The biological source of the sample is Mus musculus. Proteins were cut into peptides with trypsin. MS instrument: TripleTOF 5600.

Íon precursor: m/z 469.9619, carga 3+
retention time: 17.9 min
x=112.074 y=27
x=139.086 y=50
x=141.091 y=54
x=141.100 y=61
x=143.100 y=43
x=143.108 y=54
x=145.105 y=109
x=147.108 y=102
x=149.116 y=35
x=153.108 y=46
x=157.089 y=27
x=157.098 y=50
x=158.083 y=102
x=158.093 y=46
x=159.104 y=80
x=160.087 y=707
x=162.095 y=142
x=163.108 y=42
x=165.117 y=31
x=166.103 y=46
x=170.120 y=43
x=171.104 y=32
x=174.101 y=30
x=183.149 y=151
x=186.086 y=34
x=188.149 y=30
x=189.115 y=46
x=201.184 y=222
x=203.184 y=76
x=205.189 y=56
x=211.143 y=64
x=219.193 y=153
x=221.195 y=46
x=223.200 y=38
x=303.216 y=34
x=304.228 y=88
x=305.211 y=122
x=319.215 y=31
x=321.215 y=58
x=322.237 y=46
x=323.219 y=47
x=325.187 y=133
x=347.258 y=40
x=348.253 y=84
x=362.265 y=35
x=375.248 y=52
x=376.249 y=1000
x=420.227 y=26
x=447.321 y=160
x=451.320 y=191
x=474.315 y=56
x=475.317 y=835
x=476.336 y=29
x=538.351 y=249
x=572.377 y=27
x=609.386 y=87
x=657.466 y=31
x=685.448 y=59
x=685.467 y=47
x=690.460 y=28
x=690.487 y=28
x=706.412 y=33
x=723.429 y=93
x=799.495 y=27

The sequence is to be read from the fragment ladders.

The neutral mass of the precursor (m/z 469.9619, 3+) is 1406.864 Da.

y ions, from the C-terminus, starting at water plus a proton (19.018):
y1 451.320: +432.302 = K(+304.21)
y2 538.351: +87.031 = S
y3 609.386: +71.035 = A
y4 723.429: +114.043 = N
Gap between the last y ion and the whole peptide (MH+): 684.44 = a gap that this step does not resolve

b series (read from the N-terminus; start 1.007, a proton):
b1 376.249: +375.242 = A with the terminal +304.21
b2 475.317: +99.068 = V
b3 572.377: +97.060 = P
b4 685.448: +113.071 = L/I
b5 799.495: +114.047 = N
Gap between the last b ion and the whole peptide (MH+, less water): 590.37 = a gap that this step does not resolve

Result: (itraq8)-AVPLNASK(itraq8), 1406.871 Da (calculated). The mass differences alone cannot distinguish L from I.

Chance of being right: 0.99
Identified fragments: 158.09 -> int. NA-CO; 183.15 -> int. PL-CO; 186.09 -> int. NA; 211.14 -> int. PL; 305.21 -> tag ion; 325.19 -> int. PLN; 348.25 -> a1; 376.25 -> b1; 447.32 -> a2; 451.32 -> y1; 475.32 -> b2; 538.35 -> y2; 572.38 -> b3; 609.39 -> y3; 685.45 -> b4; 723.43 -> y4; 799.50 -> b5